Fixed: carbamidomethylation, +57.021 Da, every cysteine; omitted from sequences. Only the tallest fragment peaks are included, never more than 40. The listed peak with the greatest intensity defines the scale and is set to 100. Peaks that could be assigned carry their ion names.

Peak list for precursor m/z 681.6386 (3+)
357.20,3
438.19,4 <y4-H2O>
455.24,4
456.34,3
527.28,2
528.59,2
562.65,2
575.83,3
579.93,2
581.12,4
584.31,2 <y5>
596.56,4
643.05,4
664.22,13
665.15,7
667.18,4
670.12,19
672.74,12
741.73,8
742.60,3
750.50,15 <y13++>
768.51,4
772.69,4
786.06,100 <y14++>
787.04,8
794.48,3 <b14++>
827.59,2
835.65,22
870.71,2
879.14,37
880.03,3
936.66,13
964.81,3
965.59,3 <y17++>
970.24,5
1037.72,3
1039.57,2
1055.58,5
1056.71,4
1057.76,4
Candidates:
- IDEDAMAYFSTQSQGDVR(+10) (prob. 0.75)
Measured neutral mass: 2041.894 Da

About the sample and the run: Organism: Staphylococcus aureus subsp. aureus str. Newman. The sample: strain: Newman; material: cells; medium: chemically defined medium without methionine; treatment: methionine addition after methionine deprivation; dose: 10 mM methionine. Proteins were digested with trypsin. Fragment masses are of low resolution, good to about 0.5 m/z.